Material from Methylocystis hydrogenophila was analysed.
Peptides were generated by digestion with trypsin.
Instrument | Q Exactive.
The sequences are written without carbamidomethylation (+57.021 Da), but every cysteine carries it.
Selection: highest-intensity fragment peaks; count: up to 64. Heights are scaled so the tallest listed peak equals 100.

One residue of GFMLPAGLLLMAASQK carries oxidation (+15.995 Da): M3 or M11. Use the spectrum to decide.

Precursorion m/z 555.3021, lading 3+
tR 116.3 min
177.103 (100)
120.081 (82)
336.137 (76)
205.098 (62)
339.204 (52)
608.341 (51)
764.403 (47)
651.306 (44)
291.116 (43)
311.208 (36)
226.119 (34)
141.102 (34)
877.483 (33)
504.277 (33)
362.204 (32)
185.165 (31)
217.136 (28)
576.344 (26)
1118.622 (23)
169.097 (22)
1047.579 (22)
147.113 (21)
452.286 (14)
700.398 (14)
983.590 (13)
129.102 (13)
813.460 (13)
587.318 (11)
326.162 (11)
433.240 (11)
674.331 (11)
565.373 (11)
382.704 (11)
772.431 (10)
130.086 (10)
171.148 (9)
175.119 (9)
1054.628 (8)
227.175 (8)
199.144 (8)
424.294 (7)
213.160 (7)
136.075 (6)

Agreement with b3 at 336.137, y12++ at 608.341 and y7 at 764.403 is found for M11 but not for M3. The site is M11, and the peptide is written GFMLPAGLLLM[+15.9949]AASQK.

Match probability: 99%
Explained peaks:
- 147.113: y1
- 362.204: y3
- 433.240: y4
- 504.277: y5
- 651.306: y6
- 326.162: y6++
- 764.403: y7
- 382.704: y7++
- 877.483: y8
- 1047.579: y10
- 1118.622: y11
- 608.341: y12++
- 205.098: b2
- 336.137: b3
- 674.331: b7
- 129.102: y1-H2O
- 130.086: y1-NH3
- 587.318: y6-CH4SO
- 700.398: y7-CH4SO
- 983.590: y10-CH4SO
- 1054.628: y11-CH4SO
- 576.344: y12-CH4SO++
- 177.103: a2
- 141.102: int(PA-CO)
- 169.097: int(PA)
- 226.119: int(PAG)
- 227.175: int(LL)
- 339.204: int(LPAG)
- 452.286: int(PAGLL)
- 565.373: int(PAGLLL)
- 120.081: immonium F